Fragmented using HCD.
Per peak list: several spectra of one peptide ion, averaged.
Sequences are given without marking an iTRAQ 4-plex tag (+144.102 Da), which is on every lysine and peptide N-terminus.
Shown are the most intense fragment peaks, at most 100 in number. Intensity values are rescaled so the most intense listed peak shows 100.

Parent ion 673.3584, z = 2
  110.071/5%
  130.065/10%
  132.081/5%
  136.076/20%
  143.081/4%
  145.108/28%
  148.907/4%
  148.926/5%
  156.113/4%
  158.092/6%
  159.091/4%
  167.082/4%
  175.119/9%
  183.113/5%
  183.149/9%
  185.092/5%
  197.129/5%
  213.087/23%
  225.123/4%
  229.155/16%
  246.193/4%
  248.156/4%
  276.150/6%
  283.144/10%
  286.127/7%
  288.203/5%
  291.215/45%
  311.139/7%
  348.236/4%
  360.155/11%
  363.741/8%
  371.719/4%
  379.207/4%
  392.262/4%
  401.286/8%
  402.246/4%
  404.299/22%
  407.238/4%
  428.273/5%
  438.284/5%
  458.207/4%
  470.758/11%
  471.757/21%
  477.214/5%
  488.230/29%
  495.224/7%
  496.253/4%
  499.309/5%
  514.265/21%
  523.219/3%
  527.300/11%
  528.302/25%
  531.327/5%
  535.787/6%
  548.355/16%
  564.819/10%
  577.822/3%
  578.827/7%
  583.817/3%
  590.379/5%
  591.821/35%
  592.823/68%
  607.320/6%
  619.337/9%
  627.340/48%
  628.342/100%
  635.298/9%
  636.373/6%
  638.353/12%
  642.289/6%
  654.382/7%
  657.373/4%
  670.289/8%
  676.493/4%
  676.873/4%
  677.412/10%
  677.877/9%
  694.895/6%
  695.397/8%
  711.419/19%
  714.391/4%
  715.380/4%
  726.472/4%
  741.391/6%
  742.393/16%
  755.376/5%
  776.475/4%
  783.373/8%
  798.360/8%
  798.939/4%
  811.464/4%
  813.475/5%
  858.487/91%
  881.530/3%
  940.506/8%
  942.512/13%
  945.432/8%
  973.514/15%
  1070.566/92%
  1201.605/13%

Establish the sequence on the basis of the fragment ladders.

The precursor sits at m/z 673.3584 with charge 2+, so the neutral mass is 1344.702 Da.

From a start of water plus a proton (19.018), the y ions read from the C-terminal end:
y1 175.119: +156.101 = R
y2 288.203: +113.084 = L/I
y3 401.286: +113.083 = L/I
y4 548.355: +147.069 = F
y5 711.419: +163.064 = Y
y6 858.487: +147.068 = F
y7 973.514: +115.027 = D
y8 1070.566: +97.052 = P
What remains between the final y ion and the whole peptide (MH+)? 275.14 = M with the terminal +144.10

Series: b; read from: N-terminus; start: a proton (1.007):
b1 276.150: +275.143 = M with the terminal +144.10
b3 488.230: +212.080 = a gap, perhaps D + P
b4 635.298: +147.068 = F
b5 798.360: +163.062 = Y
b6 945.432: +147.072 = F
Delta mass, final b ion to full peptide (MH+ minus water): 382.27 = a gap, left open

Calculated mass 1344.702 Da; matched peptide MPDFYFLIR. The mass differences alone cannot distinguish L from I.

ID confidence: 99%
Peaks accounted for: y1 at 175.119 | y2 at 288.203 | y3 at 401.286 | y4 at 548.355 | y5 at 711.419 | y6 at 858.487 | y7 at 973.514 | y8 at 1070.566 | y8^2 at 535.787 | b1 at 276.150 | b3 at 488.230 | b4 at 635.298 | b5 at 798.360 | b6 at 945.432 | y1-NH3 at 158.092 | y4-NH3 at 531.327 | a1 at 248.156 | PDF internal at 360.155 | FYF internal at 458.207 | PDFY internal at 523.219 | PDFYF internal at 670.289 | PDFYFL internal at 783.373 | Y immonium at 136.076 | cleaved tag at 145.108